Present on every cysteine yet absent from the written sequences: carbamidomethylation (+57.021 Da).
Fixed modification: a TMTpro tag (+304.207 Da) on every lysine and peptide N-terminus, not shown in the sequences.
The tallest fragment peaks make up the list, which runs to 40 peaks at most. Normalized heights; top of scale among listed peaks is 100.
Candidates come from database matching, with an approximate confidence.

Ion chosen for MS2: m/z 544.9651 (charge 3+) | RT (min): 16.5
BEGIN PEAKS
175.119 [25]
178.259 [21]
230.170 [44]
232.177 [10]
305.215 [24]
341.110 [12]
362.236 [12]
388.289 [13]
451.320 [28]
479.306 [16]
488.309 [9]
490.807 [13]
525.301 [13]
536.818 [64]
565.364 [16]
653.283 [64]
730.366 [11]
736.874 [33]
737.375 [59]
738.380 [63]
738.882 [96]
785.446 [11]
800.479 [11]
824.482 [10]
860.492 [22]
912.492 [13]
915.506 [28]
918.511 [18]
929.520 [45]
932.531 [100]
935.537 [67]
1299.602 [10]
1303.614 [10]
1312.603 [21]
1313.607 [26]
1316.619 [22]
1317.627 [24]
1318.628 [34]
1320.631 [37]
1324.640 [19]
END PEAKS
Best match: QKDNGCFR - good
Elemental formula: C57[13C]14H115N17[15N]4O20S; Precursor mass error: +2.2 ppm; Intensity explained: 11%; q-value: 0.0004; Precursor neutral mass: 1631.873 Da
Fragment matches:
y(1) +R: 175.119
y(5): 653.283
b(3)^2 +QKD: 490.807
cleaved tag: 305.215

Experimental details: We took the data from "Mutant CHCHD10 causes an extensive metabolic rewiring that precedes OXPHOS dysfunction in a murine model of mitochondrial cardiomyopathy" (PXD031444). The origin of the sample is Mus musculus. Recorded for this sample: material: heart. Proteolysis: trypsin. Fragmentation by HCD; spectra measured on Orbitrap Fusion Lumos.